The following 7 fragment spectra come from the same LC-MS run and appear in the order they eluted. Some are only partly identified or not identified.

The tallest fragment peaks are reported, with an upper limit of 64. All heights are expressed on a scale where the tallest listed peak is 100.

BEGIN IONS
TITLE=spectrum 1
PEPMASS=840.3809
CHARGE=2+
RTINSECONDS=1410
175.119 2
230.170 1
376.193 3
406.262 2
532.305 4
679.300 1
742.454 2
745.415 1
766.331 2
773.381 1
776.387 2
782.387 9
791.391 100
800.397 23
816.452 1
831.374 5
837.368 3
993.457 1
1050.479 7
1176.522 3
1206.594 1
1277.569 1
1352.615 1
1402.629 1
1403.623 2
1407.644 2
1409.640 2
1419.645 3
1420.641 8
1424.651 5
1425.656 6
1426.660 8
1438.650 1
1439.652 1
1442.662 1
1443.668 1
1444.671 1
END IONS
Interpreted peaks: 175.119: y1 +R; 376.193: y3 +SN; 679.300: y6 +SSE; 766.331: y7 +S; 837.368: y8 +A; 993.457: y10 +GV; 1050.479: y11 +G; 406.262: b1 +(tmtpro)-T; 1176.522: y13-H3PO4; 532.305: b3-H3PO4; 745.415: b6-H3PO4; 816.452: b7-H3PO4; 1206.594: b11-H3PO4; 791.391: precursor-H3PO4^2; 831.374: precursor-H2O^2
Likeliest peptide: (tmtpro)-TGS(ph)GGVASSSESNR
Confidence: 98%
Next best: none found
Modifications: a TMTpro tag on the N-terminus and phosphorylation on S3 | Intensity explained: 62% | Cleavages seen: 8 of 13 | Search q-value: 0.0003 | Species: Homo sapiens | Neutral mass: 1678.747 Da

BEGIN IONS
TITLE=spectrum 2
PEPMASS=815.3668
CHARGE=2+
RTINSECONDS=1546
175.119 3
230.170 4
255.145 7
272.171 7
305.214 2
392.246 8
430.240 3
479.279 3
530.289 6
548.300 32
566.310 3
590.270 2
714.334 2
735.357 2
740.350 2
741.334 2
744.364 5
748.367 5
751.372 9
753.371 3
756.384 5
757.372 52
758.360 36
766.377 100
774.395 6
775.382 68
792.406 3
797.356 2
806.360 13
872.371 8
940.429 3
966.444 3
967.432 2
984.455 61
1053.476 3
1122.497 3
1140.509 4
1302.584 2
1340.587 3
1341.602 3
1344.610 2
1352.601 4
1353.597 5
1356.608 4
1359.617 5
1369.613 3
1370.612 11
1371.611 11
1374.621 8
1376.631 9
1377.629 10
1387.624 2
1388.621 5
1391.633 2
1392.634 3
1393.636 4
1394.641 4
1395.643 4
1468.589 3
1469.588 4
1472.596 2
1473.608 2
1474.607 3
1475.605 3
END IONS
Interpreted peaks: 175.119: y1 +R; 272.171: y2 +P; 430.240: y4 +GT; 590.270: y5 +C(cam); 758.360: y7 +PA; 984.455: y9 +PE; 392.246: b1 +(tmtpro)-S; 479.279: b2 +S; 872.371: b5 +S(ph)PE; 255.145: y2-NH3; 740.350: y7-H2O; 741.334: y7-NH3; 966.444: y9-H2O; 967.432: y9-NH3; 1053.476: y10-H3PO4; 1140.509: y11-H3PO4; 548.300: b3-H3PO4; 774.395: b5-H3PO4; 766.377: precursor-H3PO4^2; 806.360: precursor-H2O^2; 305.214: intact tag
Likeliest peptide: (tmtpro)-SSS(ph)PEPAC(cam)GTPR
Confidence: 99%
Next best: none found
Modifications: a TMTpro tag on the N-terminus, phosphorylation on S3 and carbamidomethylation on C8 | Intensity explained: 51% | Cleavages seen: 8 of 11 | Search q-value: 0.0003 | Species: Homo sapiens | Neutral mass: 1628.719 Da

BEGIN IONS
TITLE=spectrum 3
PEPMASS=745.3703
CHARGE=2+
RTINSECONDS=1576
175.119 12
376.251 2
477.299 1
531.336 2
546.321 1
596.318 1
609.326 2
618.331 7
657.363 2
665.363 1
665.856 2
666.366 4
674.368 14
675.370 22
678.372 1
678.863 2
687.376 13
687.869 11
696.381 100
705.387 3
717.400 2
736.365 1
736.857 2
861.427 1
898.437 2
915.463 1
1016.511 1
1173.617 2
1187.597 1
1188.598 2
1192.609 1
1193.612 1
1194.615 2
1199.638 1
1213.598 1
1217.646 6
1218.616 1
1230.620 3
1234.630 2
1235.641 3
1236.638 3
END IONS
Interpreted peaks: 175.119: y1 +R; 531.336: y4 +SLR; 717.400: y6 +GE; 376.251: b1 +(tmtpro)-A; 477.299: b2 +T; 915.463: y8-H3PO4; 1016.511: y9-H3PO4; 546.321: b3-H3PO4; 861.427: b6-H3PO4; 1217.646: b9-H3PO4; 609.326: b9-H3PO4^2; 696.381: precursor-H3PO4^2; 736.365: precursor-H2O^2; 736.857: precursor-NH3^2
Likeliest peptide: (tmtpro)-ATS(ph)EGESLRR
Confidence: 98%
Next best: none found
Modifications: a TMTpro tag on the N-terminus and phosphorylation on S3 | Intensity explained: 55% | Cleavages seen: 5 of 9 | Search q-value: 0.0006 | Species: Homo sapiens | Neutral mass: 1488.726 Da

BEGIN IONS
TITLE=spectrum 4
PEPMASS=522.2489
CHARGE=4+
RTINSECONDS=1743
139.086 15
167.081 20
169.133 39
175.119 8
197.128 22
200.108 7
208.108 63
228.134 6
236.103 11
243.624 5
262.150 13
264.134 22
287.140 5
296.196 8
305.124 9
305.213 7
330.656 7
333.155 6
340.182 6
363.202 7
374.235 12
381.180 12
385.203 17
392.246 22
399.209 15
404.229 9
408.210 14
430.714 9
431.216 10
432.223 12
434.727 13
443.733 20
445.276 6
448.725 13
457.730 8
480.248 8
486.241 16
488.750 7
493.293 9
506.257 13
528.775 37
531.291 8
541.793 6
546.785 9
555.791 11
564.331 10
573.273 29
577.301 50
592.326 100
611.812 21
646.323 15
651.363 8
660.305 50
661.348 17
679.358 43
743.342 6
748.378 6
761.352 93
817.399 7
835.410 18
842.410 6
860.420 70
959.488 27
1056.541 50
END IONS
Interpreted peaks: 175.119: y1 +R; 262.150: y2 +S; 399.209: y3 +H; 200.108: y3^2; 486.241: y4 +S; 243.624: y4^2; 573.273: y5 +S; 287.140: y5^2; 660.305: y6 +S; 330.656: y6^2; 761.352: y7 +T; 381.180: y7^2; 860.420: y8 +V; 430.714: y8^2; 959.488: y9 +V; 480.248: y9^2; 1056.541: y10 +P; 528.775: y10^2; 577.301: y11^2 +P; 385.203: y11^3; 392.246: b1 +(tmtpro)-S; 592.326: b3 +EA; 679.358: b4 +S; 743.342: y7-H2O; 842.410: y8-H2O; 611.812: y12-H3PO4^2; 661.348: b4-H2O; 748.378: b5-H2O; 835.410: b6-H3PO4; 493.293: a2; 564.331: a3; 651.363: a4; 169.133: int(PV-CO); 197.128: int(PV); 296.196: int(PVV); 305.213: intact tag
Likeliest peptide: (tmtpro)-SEASSS(ph)PPVVTSSSHSR
Confidence: 98%
Next best: none found
Modifications: a TMTpro tag on the N-terminus and phosphorylation on S6 | Intensity explained: 71% | Cleavages seen: 14 of 16 | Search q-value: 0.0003 | Species: Homo sapiens | Neutral mass: 2084.966 Da

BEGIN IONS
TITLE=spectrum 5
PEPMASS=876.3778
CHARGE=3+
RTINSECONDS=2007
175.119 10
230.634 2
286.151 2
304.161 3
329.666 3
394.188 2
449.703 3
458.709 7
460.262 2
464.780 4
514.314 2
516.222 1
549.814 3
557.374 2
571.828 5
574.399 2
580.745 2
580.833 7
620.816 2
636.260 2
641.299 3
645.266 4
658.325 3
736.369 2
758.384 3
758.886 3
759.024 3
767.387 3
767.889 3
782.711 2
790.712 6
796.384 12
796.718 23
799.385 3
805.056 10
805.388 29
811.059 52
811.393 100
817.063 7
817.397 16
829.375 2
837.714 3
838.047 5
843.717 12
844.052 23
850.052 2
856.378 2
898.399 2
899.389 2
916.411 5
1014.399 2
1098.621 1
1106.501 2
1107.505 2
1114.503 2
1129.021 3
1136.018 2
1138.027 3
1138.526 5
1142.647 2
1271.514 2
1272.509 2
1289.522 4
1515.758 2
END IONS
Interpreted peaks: 175.119: y1 +R; 304.161: y2 +E; 460.262: y3 +R; 230.634: y3^2; 574.399: b2 +(tmtpro)-LR; 620.816: b8^2; 286.151: y2-H2O; 658.325: y5-H3PO4; 329.666: y5-H3PO4^2; 394.188: y6-H3PO4^2; 916.411: y7-H3PO4; 458.709: y7-H3PO4^2; 516.222: y8-H3PO4^2; 580.745: y9-H3PO4^2; 1289.522: y10-H3PO4; 645.266: y10-H3PO4^2; 557.374: b2-NH3; 464.780: b6-H3PO4^2; 514.314: b7-H3PO4^2; 1142.647: b8-H3PO4; 571.828: b8-H3PO4^2; 1515.758: b11-H3PO4; 758.384: b11-H3PO4^2; 843.717: precursor-H3PO4^3; 758.886: b11-H3PO4^2+i; 844.052: precursor-H3PO4^3+i
Likeliest peptide: (tmtpro)-LRPS(ph)TSVDEEDEES(ph)ERER
Confidence: 40%
Next best: (tmtpro)-LRPSTS(ph)VDEEDEES(ph)ERER (confidence 35%); (tmtpro)-LRPST(ph)SVDEEDEES(ph)ERER (confidence 20%)
Species: Homo sapiens | Neutral mass: 2626.112 Da

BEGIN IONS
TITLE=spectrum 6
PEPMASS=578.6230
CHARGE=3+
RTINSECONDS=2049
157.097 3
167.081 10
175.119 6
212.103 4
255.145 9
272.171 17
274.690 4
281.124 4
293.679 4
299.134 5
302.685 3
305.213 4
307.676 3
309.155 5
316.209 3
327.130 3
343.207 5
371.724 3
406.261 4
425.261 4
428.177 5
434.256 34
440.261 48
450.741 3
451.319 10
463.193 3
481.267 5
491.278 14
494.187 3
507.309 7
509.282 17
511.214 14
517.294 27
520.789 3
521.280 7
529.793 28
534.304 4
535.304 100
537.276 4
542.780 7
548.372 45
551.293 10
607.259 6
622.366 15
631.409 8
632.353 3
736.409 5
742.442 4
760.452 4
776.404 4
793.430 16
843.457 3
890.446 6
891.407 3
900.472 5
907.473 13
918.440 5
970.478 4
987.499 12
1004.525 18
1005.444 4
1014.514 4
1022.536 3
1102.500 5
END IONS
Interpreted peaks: 175.119: y1 +R; 272.171: y2 +P; 343.207: y3 +A; 440.261: y4 +P; 607.259: y5 +S(ph); 891.407: y8 +GNL; 1005.444: y9 +N; 1102.500: y10 +P; 434.256: b1 +(tmtpro)-E; 535.304: b2 +T; 632.353: b3 +P; 843.457: b5 +PN; 900.472: b6 +G; 1014.514: b7 +N; 255.145: y2-NH3; 509.282: y5-H3PO4; 622.366: y6-H3PO4; 736.409: y7-H3PO4; 793.430: y8-H3PO4; 907.473: y9-H3PO4; 1004.525: y10-H3PO4; 551.293: y11-H3PO4^2; 517.294: b2-H2O; 406.261: a1; 507.309: a2; 212.103: int(PN); 309.155: int(PPN); 305.213: intact tag
Likeliest peptide: (tmtpro)-ETPPNGNLS(ph)PAPR
Confidence: 99%
Next best: none found
Modifications: a TMTpro tag on the N-terminus and phosphorylation on S9 | Intensity explained: 61% | Cleavages seen: 12 of 12 | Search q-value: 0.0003 | Species: Homo sapiens | Neutral mass: 1732.847 Da

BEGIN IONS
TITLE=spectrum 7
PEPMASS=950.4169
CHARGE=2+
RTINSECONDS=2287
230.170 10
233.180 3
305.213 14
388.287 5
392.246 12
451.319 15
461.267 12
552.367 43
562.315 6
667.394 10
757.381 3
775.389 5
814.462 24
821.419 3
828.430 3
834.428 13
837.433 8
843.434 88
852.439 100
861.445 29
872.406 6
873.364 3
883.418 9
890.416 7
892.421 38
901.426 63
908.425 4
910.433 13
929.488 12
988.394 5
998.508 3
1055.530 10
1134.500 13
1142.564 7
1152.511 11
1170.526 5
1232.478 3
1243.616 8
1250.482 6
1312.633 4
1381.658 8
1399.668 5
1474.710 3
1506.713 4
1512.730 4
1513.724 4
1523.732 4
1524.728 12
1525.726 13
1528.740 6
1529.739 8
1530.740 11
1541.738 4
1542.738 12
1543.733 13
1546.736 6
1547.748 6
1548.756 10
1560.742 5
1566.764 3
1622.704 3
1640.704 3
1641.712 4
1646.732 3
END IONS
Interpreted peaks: 451.319: y1 +K(tmtpro); 552.367: y2 +T; 667.394: y3 +D; 814.462: y4 +F; 929.488: y5 +D; 392.246: b1 +(tmtpro)-S; 998.508: y6-H3PO4; 1055.530: y7-H3PO4; 1142.564: y8-H3PO4; 1243.616: y9-H3PO4; 461.267: b2-H3PO4; 562.315: b3-H3PO4; 873.364: b6-H3PO4; 988.394: b7-H3PO4; 1250.482: b9-H3PO4; 901.426: precursor-H3PO4^2; 305.213: intact tag
Likeliest peptide: (tmtpro)-SS(ph)TSGS(ph)DFDTK(tmtpro)
Confidence: 85%
Next best: (tmtpro)-SS(ph)TS(ph)GSDFDTK(tmtpro) (confidence 10%)
Modifications: a TMTpro tag on the N-terminus, phosphorylation on S2, phosphorylation on S6 and a TMTpro tag on K11 | Intensity explained: 32% | Cleavages seen: 6 of 10 | Species: Homo sapiens | Neutral mass: 1898.819 Da

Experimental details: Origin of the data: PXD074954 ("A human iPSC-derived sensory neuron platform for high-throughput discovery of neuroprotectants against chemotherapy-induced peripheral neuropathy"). Source organism: Homo sapiens. Enzyme: trypsin. Mass spectrometer Orbitrap Ascend, fragmentation HCD.